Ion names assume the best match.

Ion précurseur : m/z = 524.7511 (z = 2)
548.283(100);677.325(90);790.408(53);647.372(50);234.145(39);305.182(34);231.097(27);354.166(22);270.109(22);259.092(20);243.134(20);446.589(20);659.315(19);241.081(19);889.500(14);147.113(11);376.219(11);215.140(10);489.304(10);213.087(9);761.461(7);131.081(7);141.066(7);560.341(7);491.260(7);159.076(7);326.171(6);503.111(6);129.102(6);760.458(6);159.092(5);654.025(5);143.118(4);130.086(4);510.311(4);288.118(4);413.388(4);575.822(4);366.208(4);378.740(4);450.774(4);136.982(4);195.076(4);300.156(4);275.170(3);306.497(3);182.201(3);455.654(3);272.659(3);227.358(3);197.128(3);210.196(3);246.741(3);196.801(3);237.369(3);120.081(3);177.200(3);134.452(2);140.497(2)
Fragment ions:
y1: 147.113
y2: 234.145
y3: 305.182
y4: 491.260
y5: 548.283
y6: 677.325
y7: 790.408
b2: 259.092
y1-H2O: 129.102
y1-NH3: 130.086
y6-H2O: 659.315
b2-H2O: 241.081
b3-H2O: 354.166
a2: 231.097
internal AS-CO: 131.081
internal AS-H2O: 141.066
internal AS: 159.076
internal EL-CO: 215.140
internal EL: 243.134
internal LEG: 300.156
immonium W: 159.092
Hits:
  EELEGWASK (99%)
Modified residues: none | Elemental formula: C46H69N11O17 | Explained intensity: 67% | Bonds covered: 7 of 8 | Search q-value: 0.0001

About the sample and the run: Organism of origin: Arabidopsis thaliana. Conditions of this sample: strain: Col-0; extract: anti-YFP co-immunoprecipitate. Peptides were generated by digestion with trypsin. Analysis was carried out on Q Exactive. Fragment peaks have been charge-reduced to 1+ wherever their charge could be determined.